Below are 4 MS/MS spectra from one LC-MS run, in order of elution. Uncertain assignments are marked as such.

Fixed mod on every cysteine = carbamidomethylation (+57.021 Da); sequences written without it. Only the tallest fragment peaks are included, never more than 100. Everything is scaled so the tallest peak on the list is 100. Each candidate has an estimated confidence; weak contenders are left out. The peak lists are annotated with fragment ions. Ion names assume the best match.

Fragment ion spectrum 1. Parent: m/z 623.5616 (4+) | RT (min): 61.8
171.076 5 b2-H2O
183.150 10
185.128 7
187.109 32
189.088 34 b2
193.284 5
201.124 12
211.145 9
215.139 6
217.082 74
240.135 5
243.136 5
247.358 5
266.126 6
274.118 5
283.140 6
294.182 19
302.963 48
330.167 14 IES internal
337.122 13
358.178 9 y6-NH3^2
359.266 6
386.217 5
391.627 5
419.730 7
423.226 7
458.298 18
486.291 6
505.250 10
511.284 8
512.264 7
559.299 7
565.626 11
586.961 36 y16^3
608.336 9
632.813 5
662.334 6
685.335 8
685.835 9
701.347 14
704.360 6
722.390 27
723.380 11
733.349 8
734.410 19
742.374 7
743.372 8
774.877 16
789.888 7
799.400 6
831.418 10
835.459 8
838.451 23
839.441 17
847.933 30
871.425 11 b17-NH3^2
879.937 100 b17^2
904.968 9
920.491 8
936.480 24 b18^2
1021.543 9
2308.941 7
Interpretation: STSTLEIQPSRASPTSDIESVER selected as M+1
Conf.: possible

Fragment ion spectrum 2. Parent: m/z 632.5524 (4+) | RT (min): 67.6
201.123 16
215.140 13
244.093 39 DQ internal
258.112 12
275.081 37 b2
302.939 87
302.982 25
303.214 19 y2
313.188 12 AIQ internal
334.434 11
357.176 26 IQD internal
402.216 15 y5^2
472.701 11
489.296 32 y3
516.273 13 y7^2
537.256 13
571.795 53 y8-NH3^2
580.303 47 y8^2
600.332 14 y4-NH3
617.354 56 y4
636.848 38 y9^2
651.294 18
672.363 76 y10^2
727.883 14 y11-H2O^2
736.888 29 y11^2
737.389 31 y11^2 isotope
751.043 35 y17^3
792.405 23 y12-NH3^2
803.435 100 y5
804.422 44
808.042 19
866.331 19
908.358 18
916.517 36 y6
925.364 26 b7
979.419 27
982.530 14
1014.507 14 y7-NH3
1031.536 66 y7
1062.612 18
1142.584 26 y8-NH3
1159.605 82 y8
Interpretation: NCFRMTDQEAIQDLWQWRK selected as M+2
Conf.: confident

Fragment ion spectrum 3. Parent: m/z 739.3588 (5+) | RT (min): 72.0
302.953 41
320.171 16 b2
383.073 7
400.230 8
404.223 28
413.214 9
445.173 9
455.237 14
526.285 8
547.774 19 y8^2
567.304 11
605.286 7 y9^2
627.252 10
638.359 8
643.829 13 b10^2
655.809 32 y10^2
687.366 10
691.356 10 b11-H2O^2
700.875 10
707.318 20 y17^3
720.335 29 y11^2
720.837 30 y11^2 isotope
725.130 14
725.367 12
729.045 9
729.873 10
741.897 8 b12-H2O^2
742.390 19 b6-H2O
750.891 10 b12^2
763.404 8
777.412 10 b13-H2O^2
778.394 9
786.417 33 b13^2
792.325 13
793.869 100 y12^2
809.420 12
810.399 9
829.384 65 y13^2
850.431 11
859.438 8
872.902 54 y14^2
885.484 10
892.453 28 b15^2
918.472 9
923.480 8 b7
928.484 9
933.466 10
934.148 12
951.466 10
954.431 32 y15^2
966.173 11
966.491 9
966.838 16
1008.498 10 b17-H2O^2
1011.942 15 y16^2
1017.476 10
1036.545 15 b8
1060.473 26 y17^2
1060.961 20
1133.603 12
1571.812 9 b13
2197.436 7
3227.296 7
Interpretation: YRPTKNYLSYLTAPDYSAFETDIMRNEFER selected as M+2
Conf.: confident

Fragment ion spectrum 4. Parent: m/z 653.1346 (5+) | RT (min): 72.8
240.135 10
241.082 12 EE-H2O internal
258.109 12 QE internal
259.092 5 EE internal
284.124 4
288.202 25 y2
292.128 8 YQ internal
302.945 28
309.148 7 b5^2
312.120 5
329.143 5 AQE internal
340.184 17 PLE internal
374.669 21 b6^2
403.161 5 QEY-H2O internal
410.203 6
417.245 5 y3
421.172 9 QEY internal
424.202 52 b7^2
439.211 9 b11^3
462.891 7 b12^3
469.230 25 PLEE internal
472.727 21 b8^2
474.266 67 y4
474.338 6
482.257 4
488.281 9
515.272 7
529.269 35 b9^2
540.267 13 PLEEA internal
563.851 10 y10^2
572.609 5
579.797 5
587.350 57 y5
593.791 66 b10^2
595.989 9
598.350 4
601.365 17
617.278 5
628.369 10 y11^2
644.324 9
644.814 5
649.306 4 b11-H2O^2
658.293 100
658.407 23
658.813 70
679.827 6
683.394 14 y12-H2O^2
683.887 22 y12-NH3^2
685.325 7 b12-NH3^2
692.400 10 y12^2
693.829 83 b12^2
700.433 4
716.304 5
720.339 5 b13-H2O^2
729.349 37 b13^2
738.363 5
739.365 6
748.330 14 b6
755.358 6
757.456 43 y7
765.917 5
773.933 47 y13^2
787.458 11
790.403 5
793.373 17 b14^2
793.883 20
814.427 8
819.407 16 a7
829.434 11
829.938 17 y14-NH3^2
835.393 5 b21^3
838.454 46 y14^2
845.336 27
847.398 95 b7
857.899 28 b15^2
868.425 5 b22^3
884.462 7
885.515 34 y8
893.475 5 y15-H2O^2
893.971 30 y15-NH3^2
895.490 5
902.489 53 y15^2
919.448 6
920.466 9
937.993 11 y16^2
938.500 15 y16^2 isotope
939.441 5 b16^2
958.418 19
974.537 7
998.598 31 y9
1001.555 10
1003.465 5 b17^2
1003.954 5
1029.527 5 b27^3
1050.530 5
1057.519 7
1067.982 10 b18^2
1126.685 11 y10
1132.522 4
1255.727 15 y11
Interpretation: HRDHAMVPLEEAAQEYQEKLQVALGELR selected as M+1
Conf.: confident

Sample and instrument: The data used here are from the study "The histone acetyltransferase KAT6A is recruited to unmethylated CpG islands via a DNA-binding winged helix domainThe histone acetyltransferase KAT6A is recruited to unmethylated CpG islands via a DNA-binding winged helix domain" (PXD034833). Sample species: Homo sapiens. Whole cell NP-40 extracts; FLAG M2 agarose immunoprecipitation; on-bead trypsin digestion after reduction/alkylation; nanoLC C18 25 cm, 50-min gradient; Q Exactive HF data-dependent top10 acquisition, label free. Peptides were generated by digestion with trypsin. MS2 spectra: HCD, acquired on Q Exactive HF.